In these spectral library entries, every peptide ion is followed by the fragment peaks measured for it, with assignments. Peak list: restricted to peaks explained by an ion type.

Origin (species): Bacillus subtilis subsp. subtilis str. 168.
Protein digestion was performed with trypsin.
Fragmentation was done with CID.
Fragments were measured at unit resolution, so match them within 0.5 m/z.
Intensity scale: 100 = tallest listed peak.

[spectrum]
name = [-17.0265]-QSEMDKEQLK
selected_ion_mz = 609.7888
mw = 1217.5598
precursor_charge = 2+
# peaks
600.6 Th / 100 (prec-H2O^2+)
760.5 Th / 54 (y6)
645.4 Th / 46 (y5)
959.5 Th / 24 (b8)
446.3 Th / 24 (y7^2+)
831.4 Th / 18 (b7)
328.1 Th / 17 (b3)
1072.5 Th / 15 (b9)
499.4 Th / 14 (y4-H2O)
574.2 Th / 13 (b5)
Estimated confidence: high

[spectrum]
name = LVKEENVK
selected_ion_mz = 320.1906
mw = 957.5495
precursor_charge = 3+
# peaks
423.4 Th / 100 (y7^2+)
373.8 Th / 81 (y6^2+)
185.1 Th / 17 (a2)
365.1 Th / 12 (y6-H2O^2+ or y6-NH3^2+)
314.4 Th / 8 (prec-H2O^3+)
213.1 Th / 7 (b2)
618.4 Th / 5 (y5)
414.5 Th / 4 (y7-H2O^2+)
129.2 Th / 3 (y1-H2O)
Estimated confidence: high

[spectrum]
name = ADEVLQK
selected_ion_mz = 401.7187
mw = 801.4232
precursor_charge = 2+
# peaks
616.4 Th / 100 (y5)
392.8 Th / 71 (prec-H2O^2+)
388.3 Th / 36 (y3)
187.0 Th / 29 (b2)
487.4 Th / 26 (y4)
656.3 Th / 18 (b6)
316.1 Th / 13 (b3)
415.2 Th / 11 (b4)
147.1 Th / 11 (y1)
275.2 Th / 10 (y2)
731.4 Th / 10 (y6)
528.4 Th / 8 (b5)
366.3 Th / 8 (y6^2+)
159.1 Th / 7 (a2)
638.3 Th / 7 (b6-H2O)
288.2 Th / 6 (a3)
389.5 Th / 6 (y3 isotope)
258.2 Th / 5 (y2-NH3)
371.3 Th / 4 (y3-NH3)
129.1 Th / 3 (y1-H2O)
510.3 Th / 3 (b5-H2O)
Estimated confidence: high

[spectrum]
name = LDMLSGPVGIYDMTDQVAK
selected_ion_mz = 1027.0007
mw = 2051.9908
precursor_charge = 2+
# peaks
1070.7 Th / 100 (y9)
1240.8 Th / 91 (y11)
1071.6 Th / 83 (y9 isotope)
1436.9 Th / 38 (y13)
1493.9 Th / 36 (y14)
907.5 Th / 34 (y8)
983.7 Th / 30 (b10)
599.4 Th / 26 (b6-H2O)
1580.9 Th / 24 (y15)
813.5 Th / 22 (b8)
560.3 Th / 20 (y5 or b5)
747.8 Th / 20 (y14^2+)
795.5 Th / 16 (b8-H2O)
965.6 Th / 16 (b10-H2O)
1261.7 Th / 15 (b12)
661.5 Th / 14 (y6)
870.6 Th / 14 (b9)
1183.7 Th / 14 (y10)
Estimated confidence: high

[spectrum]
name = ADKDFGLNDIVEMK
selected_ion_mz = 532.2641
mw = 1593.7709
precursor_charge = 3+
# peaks
506.2 Th / 100 (y4)
424.8 Th / 36 (y7^2+)
488.7 Th / 35 (b9^2+)
747.4 Th / 33 (b7)
619.3 Th / 33 (y5)
734.4 Th / 30 (y6)
848.4 Th / 27 (y7)
431.3 Th / 23 (b8^2+)
407.3 Th / 19 (y3)
545.4 Th / 17 (b10^2+)
507.3 Th / 14 (y4 isotope)
634.3 Th / 14 (b6)
278.1 Th / 14 (y2)
976.4 Th / 13 (b9)
659.3 Th / 13 (b12^2+)
704.8 Th / 13 (y12^2+)
620.3 Th / 13 (y5 isotope)
577.2 Th / 12 (b5)
748.3 Th / 12 (b7 isotope)
374.2 Th / 11 (b7^2+)
849.4 Th / 11 (y7 isotope)
650.5 Th / 8 (b12-H2O^2+)
594.7 Th / 8 (b11^2+)
415.9 Th / 8 (y7-H2O^2+)
Estimated confidence: high